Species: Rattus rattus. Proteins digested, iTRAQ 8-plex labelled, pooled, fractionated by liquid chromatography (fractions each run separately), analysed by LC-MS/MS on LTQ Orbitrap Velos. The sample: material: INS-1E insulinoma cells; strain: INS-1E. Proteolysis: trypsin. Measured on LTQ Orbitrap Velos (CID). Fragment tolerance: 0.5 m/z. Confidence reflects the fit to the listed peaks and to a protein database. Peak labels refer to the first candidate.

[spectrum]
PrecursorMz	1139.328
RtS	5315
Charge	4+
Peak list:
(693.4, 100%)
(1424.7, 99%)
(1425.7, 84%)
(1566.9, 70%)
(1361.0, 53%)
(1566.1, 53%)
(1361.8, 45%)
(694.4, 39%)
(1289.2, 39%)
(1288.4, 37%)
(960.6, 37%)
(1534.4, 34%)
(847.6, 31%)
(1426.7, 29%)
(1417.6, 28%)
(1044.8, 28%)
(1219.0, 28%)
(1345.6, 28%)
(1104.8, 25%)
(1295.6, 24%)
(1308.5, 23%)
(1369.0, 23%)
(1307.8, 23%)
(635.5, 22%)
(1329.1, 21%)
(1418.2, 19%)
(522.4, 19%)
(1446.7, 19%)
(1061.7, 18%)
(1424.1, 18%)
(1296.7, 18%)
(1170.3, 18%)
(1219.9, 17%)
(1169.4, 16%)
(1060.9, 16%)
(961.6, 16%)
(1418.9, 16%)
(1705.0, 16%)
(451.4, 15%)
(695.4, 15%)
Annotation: 451.4 y1 +K[iTRAQ8plex] | 522.4 y2 +A | 635.5 y3 +L | 1104.8 y15(2+) | 1169.4 y16(2+) +E | 1219.0 y17(2+) +V | 1361.0 y20(2+) +GNL | 1417.6 y21(2+) +L | 1566.1 y24(2+) +PEA | 1288.4 y31(3+) | 693.4 b3 +[iTRAQ8plex]-IC[Carbamidomethyl]D | 847.6 b5 +PG | 960.6 b6 +L | 1061.7 b7 +T | 1295.6 b9 +SF | 1424.7 b10 +E | 1369.0 b33(3+) | 694.4 b3 iso1 | 961.6 b6 iso1 | 1296.7 b9 iso1 | 1425.7 b10 iso1
Suggested sequence: [iTRAQ8plex]-IC[Carbamidomethyl]DPGLTSFEPEALGNLVEGM[Oxidation]DFHRFYFENLLAK[iTRAQ8plex]
How sure: good
Modifications: an iTRAQ 8-plex tag on the N-terminus, carbamidomethylation on C2, oxidation on M21 and an iTRAQ 8-plex tag on K34
Formula: C193[13C]14H313N49[15N]2O60S2
Calculated monoisotopic mass: 4553.2861 Da
Share of listed intensity explained: 61%
Cleavages seen: 14 of 33
Source protein: Calcium/calmodulin-dependent protein kinase type II subunit beta (Camk2b, P08413)
Protein positions: 436-469